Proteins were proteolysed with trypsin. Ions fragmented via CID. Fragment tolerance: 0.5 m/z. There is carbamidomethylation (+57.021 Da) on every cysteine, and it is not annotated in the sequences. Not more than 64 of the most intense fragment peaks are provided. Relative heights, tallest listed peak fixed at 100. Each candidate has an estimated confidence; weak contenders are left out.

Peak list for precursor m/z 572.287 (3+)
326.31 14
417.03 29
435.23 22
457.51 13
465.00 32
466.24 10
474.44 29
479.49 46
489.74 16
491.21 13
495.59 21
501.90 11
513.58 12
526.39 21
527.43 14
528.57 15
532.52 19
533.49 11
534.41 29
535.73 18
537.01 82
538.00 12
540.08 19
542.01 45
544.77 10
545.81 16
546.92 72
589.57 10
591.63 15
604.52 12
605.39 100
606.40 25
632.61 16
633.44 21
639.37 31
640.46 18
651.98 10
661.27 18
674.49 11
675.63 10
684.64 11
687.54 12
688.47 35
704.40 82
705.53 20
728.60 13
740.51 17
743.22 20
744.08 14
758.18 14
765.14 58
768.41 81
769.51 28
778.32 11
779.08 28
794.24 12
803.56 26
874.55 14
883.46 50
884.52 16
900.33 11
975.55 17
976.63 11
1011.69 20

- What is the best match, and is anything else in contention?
  (pyro)-QREELEDKVAVCQK (very high)

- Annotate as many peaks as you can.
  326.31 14 unassigned
417.03 29 y7^2+
435.23 22 y3
457.51 13 unassigned
465.00 32 unassigned
466.24 10 unassigned
474.44 29 y8^2+
479.49 46 unassigned
489.74 16 unassigned
491.21 13 unassigned
495.59 21 unassigned
501.90 11 unassigned
513.58 12 unassigned
526.39 21 unassigned
527.43 14 unassigned
528.57 15 unassigned
532.52 19 unassigned
533.49 11 unassigned
534.41 29 y4
535.73 18 unassigned
537.01 82 unassigned
538.00 12 unassigned
540.08 19 unassigned
542.01 45 unassigned
544.77 10 unassigned
545.81 16 unassigned
546.92 72 b9-H2O^2+
589.57 10 unassigned
591.63 15 b10^2+
604.52 12 unassigned
605.39 100 y5
606.40 25 y5 iso1
632.61 16 unassigned
633.44 21 unassigned
639.37 31 b5
640.46 18 unassigned
651.98 10 unassigned
661.27 18 unassigned
674.49 11 unassigned
675.63 10 unassigned
684.64 11 unassigned
687.54 12 unassigned
688.47 35 unassigned
704.40 82 y6
705.53 20 y6 iso1
728.60 13 unassigned
740.51 17 unassigned
743.22 20 unassigned
744.08 14 unassigned
758.18 14 unassigned
765.14 58 unassigned
768.41 81 b6
769.51 28 b6 iso1
778.32 11 unassigned
779.08 28 unassigned
794.24 12 unassigned
803.56 26 unassigned
874.55 14 unassigned
883.46 50 b7
884.52 16 b7 iso1
900.33 11 unassigned
975.55 17 unassigned
976.63 11 unassigned
1011.69 20 unassigned

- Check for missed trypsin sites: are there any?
  Yes: after R2 and K8 (2 in all).

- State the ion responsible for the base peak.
  The ion y5 accounts for m/z 605.39: the last 5 residues (AVCQK), charge 1+.

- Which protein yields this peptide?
  Leucine zipper putative tumor suppressor 3 (Lzts3, A2AHG0, Mus musculus), residues 440 to 453.

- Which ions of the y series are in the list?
  y3, y4, y5, y6, y7 and y8.